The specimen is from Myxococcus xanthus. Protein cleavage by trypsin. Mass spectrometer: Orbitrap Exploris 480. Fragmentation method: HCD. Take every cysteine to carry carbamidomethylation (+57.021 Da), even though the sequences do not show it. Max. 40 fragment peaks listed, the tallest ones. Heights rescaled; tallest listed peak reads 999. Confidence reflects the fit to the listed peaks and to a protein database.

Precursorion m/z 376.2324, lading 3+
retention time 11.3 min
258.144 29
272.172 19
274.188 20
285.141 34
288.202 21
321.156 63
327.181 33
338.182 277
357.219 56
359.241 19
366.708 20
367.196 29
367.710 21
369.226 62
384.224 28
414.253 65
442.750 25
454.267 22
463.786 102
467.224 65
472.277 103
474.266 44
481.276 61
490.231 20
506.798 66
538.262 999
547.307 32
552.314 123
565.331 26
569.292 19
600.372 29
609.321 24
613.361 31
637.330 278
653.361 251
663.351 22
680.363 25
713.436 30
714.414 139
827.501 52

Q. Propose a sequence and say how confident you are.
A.
- TVVLNKPVEK (very strong, 99%)

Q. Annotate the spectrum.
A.
714.41,y6
472.28,y4
463.79,y8++
414.25,y7++
827.50,y7
600.37,y5
258.14,y2-H2O
454.27,y4-H2O

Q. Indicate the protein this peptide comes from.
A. Glycine--tRNA ligase alpha subunit (glyQ, A0AAE6KSF3), residues 311 to 320.

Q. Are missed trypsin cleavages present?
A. Zero.

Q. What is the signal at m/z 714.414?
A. m/z 714.414 is y6: the last 6 residues (NKPVEK), charge 1+.

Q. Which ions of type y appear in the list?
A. y4, y5, y6, y7 and y8.